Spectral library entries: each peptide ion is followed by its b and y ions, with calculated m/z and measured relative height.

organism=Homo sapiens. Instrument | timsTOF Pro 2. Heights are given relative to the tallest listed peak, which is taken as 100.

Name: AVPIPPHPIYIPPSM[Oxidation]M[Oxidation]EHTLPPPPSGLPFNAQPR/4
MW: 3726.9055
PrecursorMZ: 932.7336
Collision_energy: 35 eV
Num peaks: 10
415.219 53 y(7)^2+
585.310 42 y(5)
640.841 54 y(12)^2+
648.379 73 b(12)^2+
732.379 62 y(6)
737.894 59 y(14)^2+
829.432 100 y(7)
942.516 42 y(8)
1127.574 38 b(20)^2+
1183.622 22 y(11)

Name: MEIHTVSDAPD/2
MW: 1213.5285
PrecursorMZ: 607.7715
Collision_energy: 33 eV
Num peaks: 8
302.135 77 y(3)
511.233 77 b(4)
612.281 58 b(5)
711.349 59 b(6)
841.369 100 y(8)
913.408 60 b(8)
954.453 63 y(9)
984.445 90 b(9)

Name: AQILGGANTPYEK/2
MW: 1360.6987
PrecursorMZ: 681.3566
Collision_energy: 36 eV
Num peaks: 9
313.187 58 b(3)
536.271 65 y(4)
637.319 100 y(5)
751.362 65 y(6)
826.442 50 b(9)
879.421 38 y(8)
936.442 76 y(9)
1049.526 57 y(10)
1162.610 43 y(11)

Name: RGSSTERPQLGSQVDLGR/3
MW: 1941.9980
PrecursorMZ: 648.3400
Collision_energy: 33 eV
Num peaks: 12
345.224 56 y(3)
387.696 70 b(7)^2+
388.194 73 b(4)
489.242 56 b(5)
618.284 56 b(6)
778.413 5 y(14)^2+
799.898 100 b(15)^2+
871.438 58 b(8)
884.950 61 b(17)^2+
893.956 58 y(17)^2+
944.516 34 y(9)
1169.627 27 y(11)

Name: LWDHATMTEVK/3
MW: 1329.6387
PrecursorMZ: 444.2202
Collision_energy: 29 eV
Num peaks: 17
246.181 52 y(2)
300.171 66 b(2)
312.150 71 b(5)^2+
375.224 93 y(3)
415.198 43 b(3)
458.731 68 y(8)^2+
476.271 52 y(4)
516.245 83 y(9)^2+
552.257 84 b(4)
607.312 58 y(5)
609.285 83 y(10)^2+
623.294 40 b(5)
708.360 35 y(6)
724.341 56 b(6)
779.397 100 y(7)
956.429 38 b(8)
1031.483 43 y(9)

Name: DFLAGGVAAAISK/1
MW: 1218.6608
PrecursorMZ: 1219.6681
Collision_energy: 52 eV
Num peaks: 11
489.303 77 y(5)
504.245 71 b(5)
560.340 66 y(6)
561.267 100 b(6)
659.409 87 y(7)
660.335 87 b(7)
731.372 59 b(8)
773.452 45 y(9)
802.409 68 b(9)
844.489 66 y(10)
1073.563 49 b(12)

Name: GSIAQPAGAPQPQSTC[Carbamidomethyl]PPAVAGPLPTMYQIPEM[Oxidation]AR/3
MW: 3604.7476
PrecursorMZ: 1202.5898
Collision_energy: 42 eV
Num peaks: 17
258.145 60 b(3)
457.241 50 b(5)
619.287 39 y(5)
625.330 67 b(7)
676.820 19 y(11)^2+
753.389 100 b(9)
781.889 53 y(13)^2+
810.400 79 y(14)^2+
845.918 80 y(15)^2+
850.442 41 b(10)
978.500 46 b(11)
979.497 53 y(18)^2+
1023.493 68 y(8)
1028.024 52 y(19)^2+
1203.612 13 b(13)
1314.635 97 y(24)^2+
1352.634 42 y(11)

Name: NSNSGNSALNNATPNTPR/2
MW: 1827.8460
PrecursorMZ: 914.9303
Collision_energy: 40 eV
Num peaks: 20
272.172 72 y(2)
403.157 26 b(4)
460.179 52 b(5)
574.222 33 b(6)
584.315 100 y(5)
661.254 48 b(7)
685.363 27 y(6)
732.291 32 b(8)
756.400 46 y(7)
845.375 44 b(9)
870.443 46 y(8)
959.418 27 b(10)
984.486 44 y(9)
1073.461 26 b(11)
1097.570 24 y(10)
1144.498 34 b(12)
1168.607 37 y(11)
1245.545 31 b(13)
1369.682 25 y(13)
1557.689 24 b(16)

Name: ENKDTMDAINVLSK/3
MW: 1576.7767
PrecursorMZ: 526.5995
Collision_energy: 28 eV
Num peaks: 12
347.229 96 y(3)
446.297 62 y(4)
487.215 55 b(4)
560.340 99 y(5)
588.262 34 b(5)
667.853 99 y(12)^2+
673.424 59 y(6)
724.874 100 y(13)^2+
744.461 77 y(7)
834.330 54 b(7)
859.488 33 y(8)
905.367 39 b(8)

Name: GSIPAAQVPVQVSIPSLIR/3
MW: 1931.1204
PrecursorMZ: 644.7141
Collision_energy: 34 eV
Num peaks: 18
349.732 56 y(6)^2+
401.287 3 y(3)
488.319 20 y(4)
506.811 39 y(9)^2+
585.372 84 y(5)
604.872 38 y(11)^2+
625.330 67 b(7)
654.406 10 y(12)^2+
698.456 78 y(6)
724.399 100 b(8)
785.488 33 y(7)
821.452 29 b(9)
837.999 25 y(16)^2+
884.556 12 y(8)
920.520 32 b(10)
1012.615 21 y(9)
1208.736 35 y(11)
1234.679 43 b(13)

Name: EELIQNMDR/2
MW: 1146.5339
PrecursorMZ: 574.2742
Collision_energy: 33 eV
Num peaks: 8
259.092 65 b(2)
372.177 50 b(3)
421.186 27 y(3)
535.229 34 y(4)
613.319 86 b(5)
663.288 100 y(5)
776.372 62 y(6)
889.456 53 y(7)

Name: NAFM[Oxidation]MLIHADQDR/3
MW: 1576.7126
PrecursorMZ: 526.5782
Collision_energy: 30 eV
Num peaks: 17
267.119 44 y(4)^2+
333.156 21 b(3)
371.167 43 y(6)^2+
418.204 61 y(3)
427.709 69 y(7)^2+
480.191 44 b(4)
484.251 69 y(8)^2+
533.231 65 y(4)
549.772 100 y(9)^2+
604.269 61 y(5)
623.289 74 y(10)^2+
696.824 53 y(11)^2+
732.342 69 y(12)^2+
741.327 59 y(6)
854.411 41 y(7)
967.496 22 y(8)
1098.536 27 y(9)